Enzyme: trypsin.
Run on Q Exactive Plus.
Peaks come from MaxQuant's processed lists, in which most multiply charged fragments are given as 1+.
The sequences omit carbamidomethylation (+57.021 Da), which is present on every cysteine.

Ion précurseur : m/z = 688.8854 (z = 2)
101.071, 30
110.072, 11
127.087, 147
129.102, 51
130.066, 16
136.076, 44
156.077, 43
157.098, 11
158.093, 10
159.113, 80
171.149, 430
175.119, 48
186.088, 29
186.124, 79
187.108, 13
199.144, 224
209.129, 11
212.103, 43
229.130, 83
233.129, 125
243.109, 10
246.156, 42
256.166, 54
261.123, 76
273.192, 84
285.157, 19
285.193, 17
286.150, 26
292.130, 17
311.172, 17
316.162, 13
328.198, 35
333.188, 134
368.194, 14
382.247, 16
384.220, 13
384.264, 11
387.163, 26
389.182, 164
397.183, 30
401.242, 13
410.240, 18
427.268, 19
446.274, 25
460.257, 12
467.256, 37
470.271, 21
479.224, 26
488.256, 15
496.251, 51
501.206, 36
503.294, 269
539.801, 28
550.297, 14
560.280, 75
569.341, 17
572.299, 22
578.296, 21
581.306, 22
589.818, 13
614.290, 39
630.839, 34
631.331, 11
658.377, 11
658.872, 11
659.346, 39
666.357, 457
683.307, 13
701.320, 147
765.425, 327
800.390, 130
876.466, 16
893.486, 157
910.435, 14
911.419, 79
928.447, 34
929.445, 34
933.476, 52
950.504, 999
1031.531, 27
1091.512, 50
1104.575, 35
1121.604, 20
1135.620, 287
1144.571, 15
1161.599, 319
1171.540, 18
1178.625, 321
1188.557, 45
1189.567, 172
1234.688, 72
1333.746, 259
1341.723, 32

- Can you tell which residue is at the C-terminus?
  It is arginine (R).

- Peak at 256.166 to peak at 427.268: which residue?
  Difference 171.102, in line with lysine (K) with carbamylation (residue mass 171.101).

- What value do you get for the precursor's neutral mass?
  Computed: 1375.756 Da. Method: (m/z − 1.00728) × 2.

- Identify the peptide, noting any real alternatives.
  - VVGK(+43.01)GQVYGLSAR - fairly high

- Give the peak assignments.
  101.071 -> imm(Q), 129.102 -> int(VG-CO), 136.076 -> imm(Y), 157.098 -> int(VG), 158.093 -> y1-NH3, 171.149 -> a2, 175.119 -> y1, 186.088 -> int(GQ), 199.144 -> b2, 229.130 -> y2-NH3, 246.156 -> y2, 256.166 -> b3, 285.157 -> int(GQV), 286.150 -> int(GK(+43.01)G), 316.162 -> y3-NH3, 328.198 -> int(VGK(+43.01)), 333.188 -> y3, 410.240 -> b4-NH3, 427.268 -> b4, 446.274 -> y4, 503.294 -> y5, 581.306 -> y11-NH3 2+, 589.818 -> y11 2+, 630.839 -> y12-NH3 2+, 666.357 -> y6, 765.425 -> y7, 893.486 -> y8, 933.476 -> y9-NH3, 950.504 -> y9, 1104.575 -> y10-NH3, 1121.604 -> y10, 1161.599 -> y11-NH3, 1178.625 -> y11